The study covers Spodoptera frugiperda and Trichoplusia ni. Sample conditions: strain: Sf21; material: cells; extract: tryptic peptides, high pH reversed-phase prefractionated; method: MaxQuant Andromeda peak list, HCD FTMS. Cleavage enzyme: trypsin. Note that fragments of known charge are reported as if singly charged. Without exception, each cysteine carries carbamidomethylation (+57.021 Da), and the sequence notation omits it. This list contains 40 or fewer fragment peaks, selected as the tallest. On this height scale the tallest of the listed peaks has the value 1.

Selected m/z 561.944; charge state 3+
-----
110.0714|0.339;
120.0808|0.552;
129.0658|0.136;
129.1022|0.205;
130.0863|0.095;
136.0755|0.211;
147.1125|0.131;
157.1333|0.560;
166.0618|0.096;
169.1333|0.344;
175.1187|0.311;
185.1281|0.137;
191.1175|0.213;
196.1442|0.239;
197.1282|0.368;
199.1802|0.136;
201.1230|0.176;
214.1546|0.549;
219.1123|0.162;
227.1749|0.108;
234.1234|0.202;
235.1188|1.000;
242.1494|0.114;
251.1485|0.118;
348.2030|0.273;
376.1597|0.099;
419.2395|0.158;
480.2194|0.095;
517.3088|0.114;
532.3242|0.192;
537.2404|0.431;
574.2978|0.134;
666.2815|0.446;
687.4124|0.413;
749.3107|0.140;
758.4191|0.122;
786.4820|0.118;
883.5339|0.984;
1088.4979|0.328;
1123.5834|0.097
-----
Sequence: ALPHIPELM[Oxidation]EGSW[Dioxidation]R (very likely, 90%)
PTMs: oxidation on M9 and dioxidation on W13 | Formula: C74H114N20O23S | Calculated mass: 1682.8086 Da | Share of listed intensity explained: 34% | Cleavages seen: 8 of 13 | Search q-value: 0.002
Fragment assignments: Imm-H 110.0714, a2 157.1333, y1 175.1187, b2 185.1281, LPH internal 348.2030, y2-NH3 376.1597, b4 419.2395, y3 480.2194, b5 532.3242, y4 537.2404, b10++ 574.2978, y5 666.2815, b7 758.4191, y9-CH4SO 1088.4979